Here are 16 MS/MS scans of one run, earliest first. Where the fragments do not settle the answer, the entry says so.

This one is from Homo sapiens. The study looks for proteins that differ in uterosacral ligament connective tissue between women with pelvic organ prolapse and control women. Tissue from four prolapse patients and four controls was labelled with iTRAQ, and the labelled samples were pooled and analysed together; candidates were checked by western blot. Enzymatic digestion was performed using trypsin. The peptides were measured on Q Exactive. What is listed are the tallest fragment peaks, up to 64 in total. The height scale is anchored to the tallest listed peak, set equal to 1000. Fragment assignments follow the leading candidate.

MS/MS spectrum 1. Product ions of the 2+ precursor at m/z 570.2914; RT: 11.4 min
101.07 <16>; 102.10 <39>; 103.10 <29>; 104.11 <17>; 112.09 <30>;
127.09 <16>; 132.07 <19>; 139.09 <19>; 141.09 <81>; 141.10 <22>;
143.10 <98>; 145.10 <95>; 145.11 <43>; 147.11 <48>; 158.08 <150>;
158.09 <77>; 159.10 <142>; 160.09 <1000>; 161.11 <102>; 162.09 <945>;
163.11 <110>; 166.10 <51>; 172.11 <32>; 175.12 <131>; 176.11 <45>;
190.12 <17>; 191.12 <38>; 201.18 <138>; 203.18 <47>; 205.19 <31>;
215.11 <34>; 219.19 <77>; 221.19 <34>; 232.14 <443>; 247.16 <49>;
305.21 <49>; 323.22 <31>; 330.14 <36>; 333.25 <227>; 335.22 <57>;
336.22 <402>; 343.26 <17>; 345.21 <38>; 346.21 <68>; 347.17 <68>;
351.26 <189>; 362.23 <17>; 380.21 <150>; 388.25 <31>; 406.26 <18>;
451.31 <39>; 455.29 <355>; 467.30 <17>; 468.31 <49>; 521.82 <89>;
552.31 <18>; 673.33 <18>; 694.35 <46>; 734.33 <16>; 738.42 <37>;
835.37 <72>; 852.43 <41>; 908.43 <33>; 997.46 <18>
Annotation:
m/z 175.12: y1
m/z 232.14: y2
m/z 347.17: y3
m/z 734.33: y6
m/z 406.26: b1
m/z 694.35: b3
m/z 908.43: b5
m/z 158.09: y1-NH3
m/z 215.11: y2-NH3
m/z 330.14: y3-NH3
m/z 101.07: Imm-Q
m/z 112.09: Imm-R-NH3
Candidates, best first:
1) [iTRAQ8plex]-TC[Carbamidomethyl]QVN[Deamidated]GR 0.70

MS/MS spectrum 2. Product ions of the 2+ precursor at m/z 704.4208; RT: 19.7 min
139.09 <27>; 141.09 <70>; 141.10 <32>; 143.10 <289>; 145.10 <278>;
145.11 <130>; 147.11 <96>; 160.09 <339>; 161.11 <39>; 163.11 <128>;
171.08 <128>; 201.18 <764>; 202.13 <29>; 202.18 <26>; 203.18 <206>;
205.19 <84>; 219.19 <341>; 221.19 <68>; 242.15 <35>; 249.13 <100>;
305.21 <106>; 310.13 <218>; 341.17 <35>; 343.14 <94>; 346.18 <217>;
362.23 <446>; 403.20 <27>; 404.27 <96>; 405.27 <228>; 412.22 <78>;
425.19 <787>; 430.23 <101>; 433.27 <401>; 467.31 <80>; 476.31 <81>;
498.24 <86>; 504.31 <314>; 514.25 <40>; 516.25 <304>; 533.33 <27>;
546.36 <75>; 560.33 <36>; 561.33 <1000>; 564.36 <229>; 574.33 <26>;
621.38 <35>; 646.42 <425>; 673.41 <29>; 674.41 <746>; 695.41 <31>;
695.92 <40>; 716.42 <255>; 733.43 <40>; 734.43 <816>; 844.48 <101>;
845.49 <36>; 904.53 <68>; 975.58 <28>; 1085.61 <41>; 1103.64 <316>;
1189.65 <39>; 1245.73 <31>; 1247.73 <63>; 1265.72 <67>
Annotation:
m/z 564.36: y2
m/z 621.38: y3
m/z 734.43: y4
m/z 904.53: y6
m/z 975.58: y7
m/z 362.23: b1
m/z 433.27: b2
m/z 504.31: b3
m/z 561.33: b4
m/z 674.41: b5
m/z 844.48: b7
m/z 546.36: y2-H2O
m/z 716.42: y4-H2O
m/z 405.27: a2
m/z 476.31: a3
m/z 533.33: a4
m/z 646.42: a5
m/z 695.41: precursor-H2O++
m/z 695.92: precursor-H2O++ 13C
Candidates, best first:
1) [iTRAQ8plex]-GAAGLP[Oxidation]GP[Oxidation]K[iTRAQ8plex] 0.90
Mass error: -5.1 ppm | Stretches of unproven order: P8-K9

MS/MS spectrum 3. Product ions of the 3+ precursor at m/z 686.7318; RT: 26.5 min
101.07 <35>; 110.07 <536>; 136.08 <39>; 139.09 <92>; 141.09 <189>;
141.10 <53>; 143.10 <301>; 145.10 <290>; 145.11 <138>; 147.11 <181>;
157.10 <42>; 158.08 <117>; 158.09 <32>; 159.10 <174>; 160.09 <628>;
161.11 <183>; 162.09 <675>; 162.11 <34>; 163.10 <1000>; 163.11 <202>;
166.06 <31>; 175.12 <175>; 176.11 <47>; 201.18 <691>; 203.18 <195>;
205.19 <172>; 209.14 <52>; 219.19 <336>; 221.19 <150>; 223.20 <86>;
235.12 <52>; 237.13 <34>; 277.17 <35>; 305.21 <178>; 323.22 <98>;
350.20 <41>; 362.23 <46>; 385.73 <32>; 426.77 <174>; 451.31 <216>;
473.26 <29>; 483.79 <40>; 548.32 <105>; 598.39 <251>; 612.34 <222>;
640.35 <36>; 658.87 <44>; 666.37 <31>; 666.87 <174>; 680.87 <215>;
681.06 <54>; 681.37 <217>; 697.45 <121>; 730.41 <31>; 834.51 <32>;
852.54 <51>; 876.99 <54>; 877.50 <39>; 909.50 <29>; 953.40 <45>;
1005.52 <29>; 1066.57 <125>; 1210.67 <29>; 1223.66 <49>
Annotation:
m/z 451.31: y1
m/z 598.39: y2
m/z 697.45: y3
m/z 834.51: y4
m/z 852.54: b2
m/z 426.77: b2++
m/z 483.79: b3++
m/z 548.32: b4++
m/z 612.34: b5++
m/z 680.87: b6++
m/z 730.41: b7++
m/z 101.07: Imm-Q
m/z 110.07: Imm-H
m/z 305.21: tag ion
m/z 681.37: b6++ 13C
Candidates, best first:
1) [iTRAQ8plex]-K[iTRAQ8plex]DNEQHVFK[iTRAQ8plex] picked at isotope +1 0.99
Stretches of unproven order: K1-D2

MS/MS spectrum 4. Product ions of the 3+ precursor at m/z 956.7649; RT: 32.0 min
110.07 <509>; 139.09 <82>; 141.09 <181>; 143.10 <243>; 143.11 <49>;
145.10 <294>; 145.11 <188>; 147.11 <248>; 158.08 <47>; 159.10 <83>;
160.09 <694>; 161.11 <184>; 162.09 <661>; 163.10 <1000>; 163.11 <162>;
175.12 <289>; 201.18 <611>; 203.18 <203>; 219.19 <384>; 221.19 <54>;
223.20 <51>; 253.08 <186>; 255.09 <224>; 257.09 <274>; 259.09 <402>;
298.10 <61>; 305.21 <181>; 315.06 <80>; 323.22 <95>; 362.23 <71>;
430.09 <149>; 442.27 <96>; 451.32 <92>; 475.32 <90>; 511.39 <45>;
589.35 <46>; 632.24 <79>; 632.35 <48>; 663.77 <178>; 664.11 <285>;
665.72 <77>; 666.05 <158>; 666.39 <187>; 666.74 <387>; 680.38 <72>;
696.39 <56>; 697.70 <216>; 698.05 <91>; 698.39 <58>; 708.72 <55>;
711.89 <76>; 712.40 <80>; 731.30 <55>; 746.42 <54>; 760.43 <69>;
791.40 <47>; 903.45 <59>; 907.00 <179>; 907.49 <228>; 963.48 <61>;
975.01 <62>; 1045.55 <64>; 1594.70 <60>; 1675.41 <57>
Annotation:
m/z 175.12: y1
m/z 632.24: y4
m/z 731.30: y5
m/z 1594.70: y12
m/z 442.27: b1
m/z 589.35: b2
m/z 110.07: Imm-H
Candidates, best first:
1) [iTRAQ8plex]-HFATSC[Carbamidomethyl]HQDEYSQQIVC[Carbamidomethyl]HC[Carbamidomethyl]R picked at isotope +1 0.55

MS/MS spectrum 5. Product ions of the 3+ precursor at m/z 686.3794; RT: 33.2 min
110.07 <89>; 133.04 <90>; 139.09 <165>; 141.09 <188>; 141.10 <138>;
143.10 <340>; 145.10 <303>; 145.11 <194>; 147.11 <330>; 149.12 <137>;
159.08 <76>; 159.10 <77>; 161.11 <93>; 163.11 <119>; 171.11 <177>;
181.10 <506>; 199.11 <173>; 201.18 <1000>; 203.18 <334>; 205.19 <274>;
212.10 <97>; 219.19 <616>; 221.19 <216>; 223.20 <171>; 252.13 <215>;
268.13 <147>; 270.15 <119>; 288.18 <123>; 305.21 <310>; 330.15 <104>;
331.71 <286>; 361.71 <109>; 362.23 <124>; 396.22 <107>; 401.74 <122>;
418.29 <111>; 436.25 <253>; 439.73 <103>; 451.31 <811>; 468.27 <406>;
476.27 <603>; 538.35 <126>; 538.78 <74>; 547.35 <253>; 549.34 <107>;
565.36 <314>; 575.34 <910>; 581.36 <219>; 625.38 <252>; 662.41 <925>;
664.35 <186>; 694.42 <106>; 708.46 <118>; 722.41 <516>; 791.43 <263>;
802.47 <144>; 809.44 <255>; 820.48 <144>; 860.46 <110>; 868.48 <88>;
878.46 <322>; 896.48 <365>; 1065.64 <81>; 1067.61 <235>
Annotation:
m/z 451.31: y1
m/z 565.36: y2
m/z 662.41: y3
m/z 331.71: y3++
m/z 820.48: y5
m/z 362.23: b1
m/z 476.27: b2
m/z 575.34: b3
m/z 722.41: b4
m/z 809.44: b5
m/z 896.48: b6
m/z 802.47: y5-H2O
m/z 401.74: y5-H2O++
m/z 791.43: b5-H2O
m/z 878.46: b6-H2O
m/z 547.35: a3
m/z 694.42: a4
m/z 868.48: a6
m/z 252.13: PTA-H2O internal
m/z 270.15: PTA internal
m/z 305.21: tag ion
Candidates, best first:
1) [iTRAQ8plex]-GNVFSSPTAAGTPNK[iTRAQ8plex] picked at isotope +1 0.99
Stretches of unproven order: P7-A10, G11-T12

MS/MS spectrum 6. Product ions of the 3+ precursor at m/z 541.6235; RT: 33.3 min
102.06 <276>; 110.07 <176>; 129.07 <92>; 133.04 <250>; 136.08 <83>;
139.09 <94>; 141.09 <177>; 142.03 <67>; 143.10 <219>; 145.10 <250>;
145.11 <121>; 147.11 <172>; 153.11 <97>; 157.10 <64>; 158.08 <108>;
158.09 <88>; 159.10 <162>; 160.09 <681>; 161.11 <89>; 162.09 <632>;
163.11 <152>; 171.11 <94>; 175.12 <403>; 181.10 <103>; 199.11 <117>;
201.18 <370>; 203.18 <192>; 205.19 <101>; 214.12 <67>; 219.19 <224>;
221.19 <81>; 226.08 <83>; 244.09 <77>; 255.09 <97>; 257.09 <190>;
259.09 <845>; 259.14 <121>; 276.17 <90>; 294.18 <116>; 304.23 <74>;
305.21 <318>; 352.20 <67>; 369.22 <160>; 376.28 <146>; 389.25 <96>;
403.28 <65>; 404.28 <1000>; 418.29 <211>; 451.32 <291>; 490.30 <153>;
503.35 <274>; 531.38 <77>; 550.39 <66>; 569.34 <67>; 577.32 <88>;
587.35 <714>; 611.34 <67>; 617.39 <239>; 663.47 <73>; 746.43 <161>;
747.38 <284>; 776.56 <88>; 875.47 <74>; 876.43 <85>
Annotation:
m/z 175.12: y1
m/z 276.17: y2
m/z 389.25: y3
m/z 490.30: y4
m/z 587.35: y5
m/z 294.18: y5++
m/z 747.38: y6
m/z 876.43: y7
m/z 404.28: b1
m/z 503.35: b2
m/z 617.39: b3
m/z 746.43: b4
m/z 875.47: b5
m/z 158.09: y1-NH3
m/z 259.14: y2-NH3
m/z 569.34: y5-H2O
m/z 376.28: a1
m/z 102.06: Imm-E
m/z 133.04: Imm-C(cam)
Candidates, best first:
1) [iTRAQ8plex]-VVNEEC[Carbamidomethyl]PTITR picked at isotope +1 0.99
Stretches of unproven order: none

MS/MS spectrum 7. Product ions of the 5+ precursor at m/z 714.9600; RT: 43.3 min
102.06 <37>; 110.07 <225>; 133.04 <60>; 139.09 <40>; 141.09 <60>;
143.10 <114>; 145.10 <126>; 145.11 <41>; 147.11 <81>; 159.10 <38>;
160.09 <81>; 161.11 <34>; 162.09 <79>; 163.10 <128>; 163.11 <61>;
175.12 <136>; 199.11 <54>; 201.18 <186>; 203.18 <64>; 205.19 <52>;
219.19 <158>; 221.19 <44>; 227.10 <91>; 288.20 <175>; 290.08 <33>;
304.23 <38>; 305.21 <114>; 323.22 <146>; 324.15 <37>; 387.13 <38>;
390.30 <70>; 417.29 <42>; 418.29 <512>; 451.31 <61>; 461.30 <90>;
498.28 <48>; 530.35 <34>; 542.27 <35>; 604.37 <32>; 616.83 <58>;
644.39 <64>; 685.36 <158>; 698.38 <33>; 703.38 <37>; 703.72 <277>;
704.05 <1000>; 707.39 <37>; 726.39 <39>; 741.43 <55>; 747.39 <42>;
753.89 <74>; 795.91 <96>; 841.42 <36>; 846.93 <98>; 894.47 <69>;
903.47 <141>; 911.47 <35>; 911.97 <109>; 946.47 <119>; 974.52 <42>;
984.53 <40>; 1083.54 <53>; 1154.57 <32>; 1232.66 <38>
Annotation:
m/z 175.12: y1
m/z 498.28: y4
m/z 726.39: y6
m/z 946.47: y8
m/z 1083.54: y9
m/z 542.27: y9++
m/z 1154.57: y10
m/z 795.91: y14++
m/z 707.39: y16+++
m/z 418.29: b1
m/z 644.39: b3
m/z 324.15: PPE internal
m/z 387.13: PEC[Carbamidomethyl] internal
m/z 102.06: Imm-E
m/z 110.07: Imm-H
m/z 133.04: Imm-C(cam)
Candidates, best first:
1) [iTRAQ8plex]-LPEC[Carbamidomethyl]EADDGC[Carbamidomethyl]PK[iTRAQ8plex]PPEIAHGYVEHSVR 0.90
Mass error: +4.0 ppm | Stretches of unproven order: P2-E3, C4-C10, P11-K12, P13-I16, G19-Y20, V21-E22, H23-V25

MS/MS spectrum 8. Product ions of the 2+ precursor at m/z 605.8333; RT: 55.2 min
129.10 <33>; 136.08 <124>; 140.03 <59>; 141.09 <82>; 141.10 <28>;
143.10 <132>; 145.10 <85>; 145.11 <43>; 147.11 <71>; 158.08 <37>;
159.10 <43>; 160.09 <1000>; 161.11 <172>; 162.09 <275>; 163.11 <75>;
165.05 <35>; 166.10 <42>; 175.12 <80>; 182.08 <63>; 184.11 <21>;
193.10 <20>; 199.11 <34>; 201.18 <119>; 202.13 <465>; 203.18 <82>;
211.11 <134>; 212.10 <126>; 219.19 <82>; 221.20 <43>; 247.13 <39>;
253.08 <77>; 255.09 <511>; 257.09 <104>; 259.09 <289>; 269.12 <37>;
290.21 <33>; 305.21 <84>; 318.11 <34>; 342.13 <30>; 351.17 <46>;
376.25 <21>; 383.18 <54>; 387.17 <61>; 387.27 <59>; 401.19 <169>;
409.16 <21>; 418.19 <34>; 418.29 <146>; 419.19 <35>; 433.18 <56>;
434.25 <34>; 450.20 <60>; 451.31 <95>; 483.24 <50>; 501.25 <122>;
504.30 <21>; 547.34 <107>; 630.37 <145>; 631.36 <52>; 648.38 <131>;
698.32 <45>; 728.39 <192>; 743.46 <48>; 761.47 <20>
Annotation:
m/z 182.08: y1
m/z 450.20: y4
m/z 418.29: b1
m/z 547.34: b2
m/z 648.38: b3
m/z 761.47: b4
m/z 433.18: y4-NH3
m/z 630.37: b3-H2O
m/z 743.46: b4-H2O
m/z 136.08: Imm-Y
m/z 305.21: tag ion
Candidates, best first:
1) [iTRAQ8plex]-IETIPNGY 0.50

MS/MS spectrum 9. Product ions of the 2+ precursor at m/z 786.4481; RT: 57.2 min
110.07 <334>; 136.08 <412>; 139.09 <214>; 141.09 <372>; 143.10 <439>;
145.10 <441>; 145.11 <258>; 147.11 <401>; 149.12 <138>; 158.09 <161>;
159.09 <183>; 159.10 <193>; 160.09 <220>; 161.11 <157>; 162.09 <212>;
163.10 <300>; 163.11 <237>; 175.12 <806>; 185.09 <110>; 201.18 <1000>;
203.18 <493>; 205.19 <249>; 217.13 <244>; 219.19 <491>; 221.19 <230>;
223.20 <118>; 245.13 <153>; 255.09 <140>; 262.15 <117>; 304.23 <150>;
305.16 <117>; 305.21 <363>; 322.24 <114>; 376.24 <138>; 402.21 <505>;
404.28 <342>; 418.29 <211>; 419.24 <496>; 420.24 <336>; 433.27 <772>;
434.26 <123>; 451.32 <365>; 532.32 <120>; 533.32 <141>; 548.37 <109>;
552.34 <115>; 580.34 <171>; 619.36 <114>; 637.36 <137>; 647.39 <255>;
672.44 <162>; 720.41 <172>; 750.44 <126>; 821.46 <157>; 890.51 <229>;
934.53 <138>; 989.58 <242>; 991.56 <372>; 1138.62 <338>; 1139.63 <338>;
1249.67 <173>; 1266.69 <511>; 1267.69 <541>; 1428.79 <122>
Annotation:
m/z 175.12: y1
m/z 419.24: y3
m/z 532.32: y4
m/z 619.36: y5
m/z 720.41: y6
m/z 821.46: y7
m/z 934.53: y8
m/z 991.56: y9
m/z 1138.62: y10
m/z 433.27: b1
m/z 580.34: b2
m/z 637.36: b3
m/z 750.44: b4
m/z 158.09: y1-NH3
m/z 305.16: y2-NH3
m/z 402.21: y3-NH3
m/z 552.34: a2
m/z 533.32: y4 13C
m/z 1139.63: y10 13C
Candidates, best first:
1) [iTRAQ8plex]-QFGLTTSIPFR picked at isotope +1 0.99
Stretches of unproven order: P9-F10

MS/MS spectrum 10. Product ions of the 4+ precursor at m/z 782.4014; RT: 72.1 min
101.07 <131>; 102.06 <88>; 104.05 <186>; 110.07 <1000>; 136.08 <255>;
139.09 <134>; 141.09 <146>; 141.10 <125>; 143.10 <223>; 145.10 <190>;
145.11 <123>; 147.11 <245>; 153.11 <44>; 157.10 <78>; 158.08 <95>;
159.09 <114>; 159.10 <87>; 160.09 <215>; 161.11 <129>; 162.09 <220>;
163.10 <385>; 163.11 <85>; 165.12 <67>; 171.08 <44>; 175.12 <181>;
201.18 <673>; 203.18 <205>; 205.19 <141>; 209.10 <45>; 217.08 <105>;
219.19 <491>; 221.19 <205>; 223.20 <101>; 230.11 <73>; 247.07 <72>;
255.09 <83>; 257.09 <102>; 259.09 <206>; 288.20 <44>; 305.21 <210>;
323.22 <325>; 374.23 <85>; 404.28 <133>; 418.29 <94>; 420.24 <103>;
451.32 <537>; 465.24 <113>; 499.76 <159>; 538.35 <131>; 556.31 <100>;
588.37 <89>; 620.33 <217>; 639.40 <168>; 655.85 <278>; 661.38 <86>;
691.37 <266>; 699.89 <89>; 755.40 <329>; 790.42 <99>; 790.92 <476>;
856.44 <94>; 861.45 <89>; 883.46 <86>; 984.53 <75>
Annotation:
m/z 451.32: y1
m/z 538.35: y2
m/z 639.40: y3
m/z 883.46: y5
m/z 420.24: b1
m/z 661.38: b3
m/z 790.42: b4
m/z 861.45: b5
m/z 499.76: b6++
m/z 556.31: b7++
m/z 620.33: b8++
m/z 655.85: b9++
m/z 691.37: b10++
m/z 755.40: b11++
m/z 790.92: b12++
m/z 856.44: b13++
m/z 101.07: Imm-Q
m/z 102.06: Imm-E
m/z 104.05: Imm-M
m/z 110.07: Imm-H
Candidates, best first:
1) [iTRAQ8plex]-DQLEAHIQAAQAMLAMDTDETSK[iTRAQ8plex] picked at isotope +1 0.99
Stretches of unproven order: Q2-L3, L14-T18, D19-E20

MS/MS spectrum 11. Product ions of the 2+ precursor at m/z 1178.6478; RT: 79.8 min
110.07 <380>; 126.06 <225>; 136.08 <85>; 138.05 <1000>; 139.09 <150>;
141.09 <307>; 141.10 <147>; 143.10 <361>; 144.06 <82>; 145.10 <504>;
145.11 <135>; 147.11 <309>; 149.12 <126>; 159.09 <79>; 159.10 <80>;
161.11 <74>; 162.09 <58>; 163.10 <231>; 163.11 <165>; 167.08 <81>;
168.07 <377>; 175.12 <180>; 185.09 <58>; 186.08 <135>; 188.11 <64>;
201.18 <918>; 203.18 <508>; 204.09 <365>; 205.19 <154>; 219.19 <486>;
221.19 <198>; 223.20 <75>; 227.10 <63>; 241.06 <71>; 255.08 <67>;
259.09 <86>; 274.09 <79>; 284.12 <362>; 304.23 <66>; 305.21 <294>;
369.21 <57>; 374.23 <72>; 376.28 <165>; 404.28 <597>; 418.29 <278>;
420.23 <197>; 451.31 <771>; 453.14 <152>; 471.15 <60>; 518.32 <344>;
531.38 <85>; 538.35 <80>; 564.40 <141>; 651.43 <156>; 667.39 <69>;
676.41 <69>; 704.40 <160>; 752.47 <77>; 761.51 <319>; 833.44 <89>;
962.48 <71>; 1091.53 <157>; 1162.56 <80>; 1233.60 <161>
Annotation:
m/z 451.31: y1
m/z 564.40: y2
m/z 651.43: y3
m/z 752.47: y4
m/z 404.28: b1
m/z 518.32: b2
m/z 704.40: b3
m/z 833.44: b4
m/z 962.48: b5
m/z 1091.53: b6
m/z 1162.56: b7
m/z 1233.60: b8
m/z 376.28: a1
m/z 676.41: a3
m/z 159.09: Imm-W
m/z 305.21: tag ion
Candidates, best first:
1) [iTRAQ8plex]-VNWEEEAASGLLTSLK[iTRAQ8plex] picked at isotope +1 0.99
Stretches of unproven order: S9-L12

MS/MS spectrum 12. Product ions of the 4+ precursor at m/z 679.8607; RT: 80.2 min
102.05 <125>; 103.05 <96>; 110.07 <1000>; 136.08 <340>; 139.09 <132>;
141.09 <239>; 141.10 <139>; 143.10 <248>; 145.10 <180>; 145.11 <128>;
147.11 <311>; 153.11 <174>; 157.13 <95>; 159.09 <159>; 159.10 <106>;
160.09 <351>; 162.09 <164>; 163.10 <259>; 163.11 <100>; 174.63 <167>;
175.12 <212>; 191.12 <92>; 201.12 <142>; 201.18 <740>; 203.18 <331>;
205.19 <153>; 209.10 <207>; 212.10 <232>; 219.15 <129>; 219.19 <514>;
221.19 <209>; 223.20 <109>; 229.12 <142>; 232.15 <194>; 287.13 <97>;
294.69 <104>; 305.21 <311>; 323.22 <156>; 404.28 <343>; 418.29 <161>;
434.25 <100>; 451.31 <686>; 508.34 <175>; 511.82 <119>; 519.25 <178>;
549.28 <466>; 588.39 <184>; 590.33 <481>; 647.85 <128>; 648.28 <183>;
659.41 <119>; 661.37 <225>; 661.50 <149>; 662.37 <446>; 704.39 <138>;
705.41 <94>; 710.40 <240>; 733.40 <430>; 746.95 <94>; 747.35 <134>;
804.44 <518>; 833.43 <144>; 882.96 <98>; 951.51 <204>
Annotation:
m/z 175.12: y1
m/z 519.25: y4
m/z 590.33: y7++
m/z 647.85: y8++
m/z 704.39: y9++
m/z 833.43: y11++
m/z 882.96: y12++
m/z 434.25: b1
m/z 549.28: b2
m/z 662.37: b3
m/z 733.40: b4
m/z 804.44: b5
m/z 951.51: b6
m/z 287.13: y2-NH3
m/z 705.41: a4
m/z 102.05: Imm-E
Candidates, best first:
1) [iTRAQ8plex]-EDLAAFVEELDK[iTRAQ8plex]VESQER picked at isotope +1 0.99
Stretches of unproven order: K12-E14, S15-E17

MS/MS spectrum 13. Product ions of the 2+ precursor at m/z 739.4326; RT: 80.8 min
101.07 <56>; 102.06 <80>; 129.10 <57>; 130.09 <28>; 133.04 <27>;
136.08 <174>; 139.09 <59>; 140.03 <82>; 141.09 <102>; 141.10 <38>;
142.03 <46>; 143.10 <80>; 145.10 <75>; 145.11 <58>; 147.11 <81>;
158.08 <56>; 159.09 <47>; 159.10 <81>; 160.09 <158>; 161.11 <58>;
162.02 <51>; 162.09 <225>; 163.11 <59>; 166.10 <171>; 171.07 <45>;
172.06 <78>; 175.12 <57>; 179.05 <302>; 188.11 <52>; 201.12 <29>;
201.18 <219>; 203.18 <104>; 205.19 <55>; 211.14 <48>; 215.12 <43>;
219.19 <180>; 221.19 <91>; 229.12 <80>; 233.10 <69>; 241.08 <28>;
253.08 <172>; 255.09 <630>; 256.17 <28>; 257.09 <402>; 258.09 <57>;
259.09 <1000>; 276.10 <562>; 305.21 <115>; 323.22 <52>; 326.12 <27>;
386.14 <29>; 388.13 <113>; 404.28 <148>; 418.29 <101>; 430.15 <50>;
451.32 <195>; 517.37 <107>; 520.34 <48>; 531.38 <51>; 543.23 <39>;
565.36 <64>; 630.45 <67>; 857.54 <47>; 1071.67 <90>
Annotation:
m/z 179.05: y1
m/z 276.10: y2
m/z 404.28: b1
m/z 517.37: b2
m/z 630.45: b3
m/z 258.09: y2-H2O
m/z 857.54: b6-H2O
m/z 1071.67: b8-H2O
m/z 133.04: Imm-C(cam)
Candidates, best first:
1) [iTRAQ8plex]-VLLGTSLTIPC[Carbamidomethyl] 0.99
Mass error: -1.5 ppm | Stretches of unproven order: G4-I9

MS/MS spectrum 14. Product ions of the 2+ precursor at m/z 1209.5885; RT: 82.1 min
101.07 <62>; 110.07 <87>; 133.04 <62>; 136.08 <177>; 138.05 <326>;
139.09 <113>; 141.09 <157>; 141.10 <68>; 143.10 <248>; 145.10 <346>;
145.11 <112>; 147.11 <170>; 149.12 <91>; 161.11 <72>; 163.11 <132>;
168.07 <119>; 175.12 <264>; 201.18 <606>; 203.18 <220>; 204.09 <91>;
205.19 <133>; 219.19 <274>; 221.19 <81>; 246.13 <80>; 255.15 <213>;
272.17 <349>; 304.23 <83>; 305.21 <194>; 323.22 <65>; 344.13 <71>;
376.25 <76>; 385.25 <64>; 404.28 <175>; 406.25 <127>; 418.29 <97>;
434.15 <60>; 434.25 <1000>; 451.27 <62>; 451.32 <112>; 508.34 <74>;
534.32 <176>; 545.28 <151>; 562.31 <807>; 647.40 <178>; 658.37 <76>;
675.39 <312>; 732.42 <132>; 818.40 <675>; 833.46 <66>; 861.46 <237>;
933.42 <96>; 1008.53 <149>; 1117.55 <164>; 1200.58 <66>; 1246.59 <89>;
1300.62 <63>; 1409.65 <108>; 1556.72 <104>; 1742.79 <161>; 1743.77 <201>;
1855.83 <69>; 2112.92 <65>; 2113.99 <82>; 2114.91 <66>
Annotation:
m/z 175.12: y1
m/z 272.17: y2
m/z 385.25: y3
m/z 545.28: y4
m/z 658.37: y5
m/z 818.40: y6
m/z 933.42: y7
m/z 1117.55: y9
m/z 1246.59: y10
m/z 1409.65: y11
m/z 1556.72: y12
m/z 1742.79: y14
m/z 434.25: b1
m/z 562.31: b2
m/z 675.39: b3
m/z 732.42: b4
m/z 861.46: b5
m/z 1008.53: b6
m/z 1300.62: b8
m/z 255.15: y2-NH3
m/z 406.25: a1
m/z 534.32: a2
m/z 647.40: a3
m/z 833.46: a5
m/z 1200.58: precursor-NH3++
m/z 434.15: C[Carbamidomethyl]LC[Carbamidomethyl] internal
m/z 101.07: Imm-Q
m/z 133.04: Imm-C(cam)
m/z 136.08: Imm-Y
m/z 305.21: tag ion
Candidates, best first:
1) [iTRAQ8plex]-EQLGEFYEALDC[Carbamidomethyl]LC[Carbamidomethyl]IPR picked at isotope +1 0.99
Stretches of unproven order: A9-L10

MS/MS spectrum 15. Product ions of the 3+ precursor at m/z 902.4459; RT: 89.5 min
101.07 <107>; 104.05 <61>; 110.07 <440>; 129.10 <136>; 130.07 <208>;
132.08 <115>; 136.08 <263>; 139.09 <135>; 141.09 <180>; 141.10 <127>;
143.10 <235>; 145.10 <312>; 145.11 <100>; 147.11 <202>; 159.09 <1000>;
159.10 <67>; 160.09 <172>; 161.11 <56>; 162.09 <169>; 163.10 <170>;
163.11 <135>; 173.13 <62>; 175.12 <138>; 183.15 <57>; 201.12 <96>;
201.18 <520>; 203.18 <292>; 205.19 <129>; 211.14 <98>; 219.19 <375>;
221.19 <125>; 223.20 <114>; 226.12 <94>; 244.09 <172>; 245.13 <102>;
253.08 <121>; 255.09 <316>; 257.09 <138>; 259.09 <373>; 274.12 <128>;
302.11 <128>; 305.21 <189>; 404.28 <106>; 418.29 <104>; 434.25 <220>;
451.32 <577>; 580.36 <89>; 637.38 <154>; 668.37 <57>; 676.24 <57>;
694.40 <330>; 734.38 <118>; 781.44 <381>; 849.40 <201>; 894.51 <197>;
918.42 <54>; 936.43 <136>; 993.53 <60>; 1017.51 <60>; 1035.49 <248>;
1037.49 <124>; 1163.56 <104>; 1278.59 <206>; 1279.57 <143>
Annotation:
m/z 451.32: y1
m/z 580.36: y2
m/z 637.38: y3
m/z 694.40: y4
m/z 781.44: y5
m/z 894.51: y6
m/z 434.25: b1
m/z 734.38: b4
m/z 849.40: b5
m/z 936.43: b6
m/z 1035.49: b7
m/z 1163.56: b8
m/z 1278.59: b9
m/z 918.42: b6-H2O
m/z 1017.51: b7-H2O
m/z 244.09: GGE internal
m/z 101.07: Imm-Q
m/z 104.05: Imm-M
m/z 159.09: Imm-W
m/z 305.21: tag ion
Candidates, best first:
1) [iTRAQ8plex]-EGGWDSVQDWMDVLSGGEK[iTRAQ8plex] picked at isotope +2 0.99
Stretches of unproven order: G2-W4, W10-V13

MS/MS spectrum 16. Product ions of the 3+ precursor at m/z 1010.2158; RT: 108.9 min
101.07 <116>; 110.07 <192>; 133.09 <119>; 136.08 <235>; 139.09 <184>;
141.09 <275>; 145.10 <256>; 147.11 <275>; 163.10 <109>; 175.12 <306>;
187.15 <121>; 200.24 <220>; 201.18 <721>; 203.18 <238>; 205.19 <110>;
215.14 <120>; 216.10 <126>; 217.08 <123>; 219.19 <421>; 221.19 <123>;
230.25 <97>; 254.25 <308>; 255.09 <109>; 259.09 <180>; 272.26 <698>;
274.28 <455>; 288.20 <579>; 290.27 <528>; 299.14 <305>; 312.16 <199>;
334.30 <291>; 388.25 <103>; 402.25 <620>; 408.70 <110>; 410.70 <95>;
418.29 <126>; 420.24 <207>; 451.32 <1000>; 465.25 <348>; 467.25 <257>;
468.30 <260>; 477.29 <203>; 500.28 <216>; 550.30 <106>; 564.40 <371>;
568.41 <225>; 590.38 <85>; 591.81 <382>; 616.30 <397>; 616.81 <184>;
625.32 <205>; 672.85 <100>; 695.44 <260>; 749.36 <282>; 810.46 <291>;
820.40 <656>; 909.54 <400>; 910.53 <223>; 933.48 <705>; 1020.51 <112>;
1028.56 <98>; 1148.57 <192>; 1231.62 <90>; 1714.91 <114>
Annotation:
m/z 175.12: y1
m/z 288.20: y2
m/z 500.28: y4
m/z 1714.91: y15
m/z 408.70: b4++
m/z 465.25: b5++
m/z 1028.56: b6
m/z 550.30: b7++
m/z 591.81: b8-H2O++
m/z 101.07: Imm-Q
m/z 110.07: Imm-H
Candidates, best first:
1) [iTRAQ8plex]-HQMDLVATLSQLGLQELFQAPDLR picked at isotope +1 0.75